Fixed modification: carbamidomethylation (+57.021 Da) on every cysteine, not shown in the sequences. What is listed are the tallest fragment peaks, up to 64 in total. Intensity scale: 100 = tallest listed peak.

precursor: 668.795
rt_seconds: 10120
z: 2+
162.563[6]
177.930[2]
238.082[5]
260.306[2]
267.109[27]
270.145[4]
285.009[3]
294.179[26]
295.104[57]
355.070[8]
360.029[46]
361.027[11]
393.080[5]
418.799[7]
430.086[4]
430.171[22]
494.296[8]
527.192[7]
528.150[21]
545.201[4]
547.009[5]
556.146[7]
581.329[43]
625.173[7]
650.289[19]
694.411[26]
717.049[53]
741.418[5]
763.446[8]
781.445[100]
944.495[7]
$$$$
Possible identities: {"[-17.0265]-QGS[+79.9663]GYSLSSLFK": "firm, 99%"}
Elemental formula: C57H86N13O22P | Calculated monoisotopic mass: 1335.5748 Da | Explained intensity: 54% | Bonds covered: 6 of 11 | Protein: Spermatogenesis-defective protein 39 homolog (LOC113063246, A0A6P6LXV5) | Protein positions: 98-109 | Residues the ladder does not order: Q1-G4, S9-L10, F11-K12
Annotated peaks: 294.179 -> y2 +FK, 494.296 -> y4 +SL, 581.329 -> y5 +S, 694.411 -> y6 +L, 781.445 -> y7 +S, 393.080 -> b4, 556.146 -> b5 +Y, 238.082 -> b3-H3PO4, 295.104 -> b4-H3PO4, 545.201 -> b6-H3PO4, 528.150 -> a5

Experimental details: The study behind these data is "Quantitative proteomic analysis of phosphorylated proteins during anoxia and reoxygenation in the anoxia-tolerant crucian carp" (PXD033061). Sample organism: Carassius carassius. Enzyme used for proteolysis: trypsin. The instrument was Q Exactive.